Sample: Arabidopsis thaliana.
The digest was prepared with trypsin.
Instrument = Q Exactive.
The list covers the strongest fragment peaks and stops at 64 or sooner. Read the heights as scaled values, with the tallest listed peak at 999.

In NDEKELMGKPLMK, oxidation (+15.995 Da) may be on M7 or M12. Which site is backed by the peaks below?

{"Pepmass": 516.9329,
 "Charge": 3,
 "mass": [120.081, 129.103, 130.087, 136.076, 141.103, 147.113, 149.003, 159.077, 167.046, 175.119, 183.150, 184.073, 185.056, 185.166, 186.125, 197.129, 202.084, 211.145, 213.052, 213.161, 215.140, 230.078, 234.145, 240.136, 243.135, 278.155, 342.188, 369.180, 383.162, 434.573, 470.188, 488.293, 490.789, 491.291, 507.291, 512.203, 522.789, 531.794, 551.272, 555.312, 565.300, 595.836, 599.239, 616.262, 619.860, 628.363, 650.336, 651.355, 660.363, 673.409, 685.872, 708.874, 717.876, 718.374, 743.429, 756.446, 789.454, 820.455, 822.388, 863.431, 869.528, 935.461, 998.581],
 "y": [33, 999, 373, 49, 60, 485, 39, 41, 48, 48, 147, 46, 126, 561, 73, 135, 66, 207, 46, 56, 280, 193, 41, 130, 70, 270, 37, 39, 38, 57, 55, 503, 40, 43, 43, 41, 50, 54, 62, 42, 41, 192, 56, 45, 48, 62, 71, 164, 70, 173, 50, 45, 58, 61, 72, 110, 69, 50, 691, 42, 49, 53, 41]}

The modification must be on M7, not on M12, to fit y2 at 278.155, y4 at 488.293 and y6 at 673.409. The peptide is NDEKELM(+15.99)GKPLMK; the site is M7.

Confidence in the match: 0.99
Assigned peaks:
y1-H2O: 129.103
y4: 488.293
y1: 147.113
y1-NH3: 130.087
y2: 278.155
b2: 230.078
y10++: 595.836
y6: 673.409
y11-H2O++: 651.355
y7-CH4SO: 756.446
y11++: 660.363
a2: 202.084
y11-CH4SO++: 628.363
y12++ 13C: 718.374
y12++: 717.876
b5-NH3: 599.239
b4-NH3: 470.188
y9++: 531.794
y12-CH4SO++: 685.872
y9-H2O++: 522.789
y7: 820.455
y8-CH4SO: 869.528
b2-NH3: 213.052
y12-H2O++: 708.874
b5: 616.262
y9-CH4SO: 998.581
int(PLM): 342.188